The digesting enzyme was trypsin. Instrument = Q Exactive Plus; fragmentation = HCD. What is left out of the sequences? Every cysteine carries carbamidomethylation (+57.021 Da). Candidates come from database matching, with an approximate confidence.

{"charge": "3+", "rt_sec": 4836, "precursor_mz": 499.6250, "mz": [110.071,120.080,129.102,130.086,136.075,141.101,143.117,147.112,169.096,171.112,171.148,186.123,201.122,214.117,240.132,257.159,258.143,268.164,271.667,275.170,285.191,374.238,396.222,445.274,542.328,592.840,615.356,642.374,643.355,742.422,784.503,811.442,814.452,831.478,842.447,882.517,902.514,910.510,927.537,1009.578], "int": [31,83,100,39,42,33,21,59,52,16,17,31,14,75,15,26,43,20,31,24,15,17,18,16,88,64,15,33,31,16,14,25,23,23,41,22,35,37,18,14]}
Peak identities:
* 129.102 = y1-18
* 542.328 = y5
* 120.080 = Imm-F
* 214.117 = b3
* 592.840 = y10^2+
* 147.112 = y1
* 169.096 = int(PA)
* 258.143 = y2-17
* 842.447 = b8
* 130.086 = y1-17
* 141.101 = int(PA-28)
* 642.374 = y11^2+
* 271.667 = y5^2+
* 186.123 = a3
* 643.355 = int(PREFI)
* 257.159 = y2-18
* 275.170 = y2
* 814.452 = a8
* 143.117 = int(AV-28)
* 268.164 = int(PAV)
* 396.222 = int(PAVQ)
* 374.238 = y3
* 445.274 = y4
* 171.112 = int(AV)
Hits:
1. GGVVPREFIPAVQK | 0.99
Precursor error: +1.4 ppm
Backbone bonds with an ion: 8 of 13
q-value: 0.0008
Precursor neutral mass: 1495.853 Da
Order not fixed by the main ion series: G1-V3, P5-F8